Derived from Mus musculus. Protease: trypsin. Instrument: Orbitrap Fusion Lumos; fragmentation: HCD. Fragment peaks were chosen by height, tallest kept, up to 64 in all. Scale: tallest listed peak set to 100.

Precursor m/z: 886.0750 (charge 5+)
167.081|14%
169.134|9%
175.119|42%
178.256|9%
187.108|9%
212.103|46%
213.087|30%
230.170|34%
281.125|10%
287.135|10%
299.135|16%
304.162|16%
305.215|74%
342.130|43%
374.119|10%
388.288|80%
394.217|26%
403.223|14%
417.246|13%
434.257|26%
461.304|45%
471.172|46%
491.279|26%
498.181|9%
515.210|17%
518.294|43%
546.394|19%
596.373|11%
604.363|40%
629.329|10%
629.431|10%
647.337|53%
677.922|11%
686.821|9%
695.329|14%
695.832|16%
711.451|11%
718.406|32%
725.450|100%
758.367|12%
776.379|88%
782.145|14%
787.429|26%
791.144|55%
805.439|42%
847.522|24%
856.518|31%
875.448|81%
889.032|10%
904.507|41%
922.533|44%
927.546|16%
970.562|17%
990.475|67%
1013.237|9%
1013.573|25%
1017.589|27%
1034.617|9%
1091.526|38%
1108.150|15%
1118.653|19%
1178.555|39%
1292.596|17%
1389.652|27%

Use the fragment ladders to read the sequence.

With a charge of 5+, the precursor at m/z 886.0750 amounts to 4425.339 Da as a neutral molecule.

y fragments, read from the C-terminus, starting with one water and one proton (19.018):
y1 175.119: +156.101 = R
y2 304.162: +129.043 = E
y3 417.246: +113.084 = L/I
y4 518.294: +101.048 = T
y5 647.337: +129.043 = E
y6 776.379: +129.042 = E
y7 875.448: +99.069 = V
y8 990.475: +115.027 = D
y9 1091.526: +101.051 = T
y10 1178.555: +87.029 = S
y11 1292.596: +114.041 = N
y12 1389.652: +97.056 = P
Gap from the last y ion to MH+: 3036.69 = a gap of unknown composition

The b-ion series, read from the N-terminus, with a start of 1.007 (one proton):
b1 434.257: +433.250 = E with the terminal +304.21
b2 491.279: +57.022 = G
b3 604.363: +113.084 = L/I
b4 718.406: +114.043 = N
b5 805.439: +87.033 = S
b6 904.507: +99.068 = V
b7 1017.589: +113.082 = L/I

b 1017.589 plus y 1389.652 differs from the neutral mass plus two protons by 2020.11 = a gap of unknown composition

That gives [+304.2071]-EGLNSVL<2020.11>PNSTDVEETLER; these steps do not settle the rest. Leu and Ile weigh the same, so both are written L.

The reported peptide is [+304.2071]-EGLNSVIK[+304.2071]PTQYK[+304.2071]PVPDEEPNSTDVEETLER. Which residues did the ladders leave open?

Gap 2020.11 -> K[+304.2071]PTQYK[+304.2071]PVPDEE (2020.113)
Calculated mass 4425.337 Da; observed 4425.339 Da.

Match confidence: confident, 99%
Ions assigned:
- b8++, 725.450
- y6+, 776.379
- y7+, 875.448
- tag ion, 305.215
- y8+, 990.475
- b13+++, 791.144
- y5+, 647.337
- internal PN, 212.103
- internal PDEE, 471.172
- internal PTQYK[+304.2071], 922.533
- internal PDE, 342.130
- y4+, 518.294
- b5+, 805.439
- y1+, 175.119
- b6+, 904.507
- b3+, 604.363
- y10+, 1178.555
- y9+, 1091.526
- b4+, 718.406
- b15+++, 856.518
- internal PD, 213.087
- b7+, 1017.589
- y12+, 1389.652
- b1+, 434.257
- b5-H2O+, 787.429
- b2+, 491.279
- b19+++ isotope, 1013.573
- internal IK[+304.2071], 546.394
- y11+, 1292.596
- internal PNSTD, 515.210
- internal PNS, 299.135
- y12++ isotope, 695.832
- y2+, 304.162
- y12++, 695.329
- y3+, 417.246
- y6-H2O+, 758.367
- internal YK[+304.2071], 596.373
- internal K[+304.2071]PV, 629.431
- internal PNS-H2O, 281.125
- y2-NH3+, 287.135
- y5-H2O+, 629.329
- internal DEE, 374.119
- y12-NH3++, 686.821
- b19+++, 1013.237
- internal SV, 187.108